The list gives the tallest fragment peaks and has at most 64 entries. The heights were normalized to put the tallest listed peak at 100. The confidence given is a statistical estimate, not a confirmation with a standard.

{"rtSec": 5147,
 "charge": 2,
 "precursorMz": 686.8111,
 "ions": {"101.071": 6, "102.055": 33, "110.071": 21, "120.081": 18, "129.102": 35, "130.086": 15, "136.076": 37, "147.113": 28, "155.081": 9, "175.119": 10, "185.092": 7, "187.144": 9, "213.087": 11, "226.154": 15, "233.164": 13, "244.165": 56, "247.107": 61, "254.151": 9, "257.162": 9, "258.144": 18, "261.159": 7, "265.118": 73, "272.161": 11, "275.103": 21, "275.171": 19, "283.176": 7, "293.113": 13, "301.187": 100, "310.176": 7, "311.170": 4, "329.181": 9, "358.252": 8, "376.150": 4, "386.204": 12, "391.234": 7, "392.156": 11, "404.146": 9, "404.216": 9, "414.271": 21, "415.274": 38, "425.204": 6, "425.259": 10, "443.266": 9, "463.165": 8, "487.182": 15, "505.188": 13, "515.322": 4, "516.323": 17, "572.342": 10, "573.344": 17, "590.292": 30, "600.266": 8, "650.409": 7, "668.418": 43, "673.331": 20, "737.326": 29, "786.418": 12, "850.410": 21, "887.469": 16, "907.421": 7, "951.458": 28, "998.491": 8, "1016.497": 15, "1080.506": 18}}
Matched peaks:
147.113 → y1 +K
275.171 → y2 +Q
404.216 → y3 +E
590.292 → y4 +W
737.326 → y5 +M[+15.9949]
850.410 → y6 +L
951.458 → y7 +T
1080.506 → y8 +E
293.113 → b2 +EY
129.102 → y1-H2O
130.086 → y1-NH3
257.162 → y2-H2O
258.144 → y2-NH3
386.204 → y3-H2O
673.331 → y5-CH4SO
786.418 → y6-CH4SO
1016.497 → y8-CH4SO
275.103 → b2-H2O
404.146 → b3-H2O
505.188 → b4-H2O
102.055 → a1
265.118 → a2
463.165 → internal M[+15.9949]WE
101.071 → imm(Q)
136.076 → imm(Y)
Suggested sequence: EYETLM[+15.9949]WEQK
Confidence: confident, 99%
PTMs: oxidation on M6; Formula: C61H89N13O21S; Precursor mass error: +4.4 ppm; Explained intensity: 45%; Protein's organism: Saccharomyces cerevisiae

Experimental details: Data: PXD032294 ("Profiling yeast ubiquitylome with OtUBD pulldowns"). Species of origin: Saccharomyces cerevisiae. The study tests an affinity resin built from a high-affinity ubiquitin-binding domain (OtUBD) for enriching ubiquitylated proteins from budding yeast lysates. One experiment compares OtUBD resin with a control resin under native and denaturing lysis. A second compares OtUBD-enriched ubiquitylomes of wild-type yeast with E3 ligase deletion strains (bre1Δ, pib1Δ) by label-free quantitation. Cleavage enzyme: trypsin. Mass spectrometer used: Q Exactive.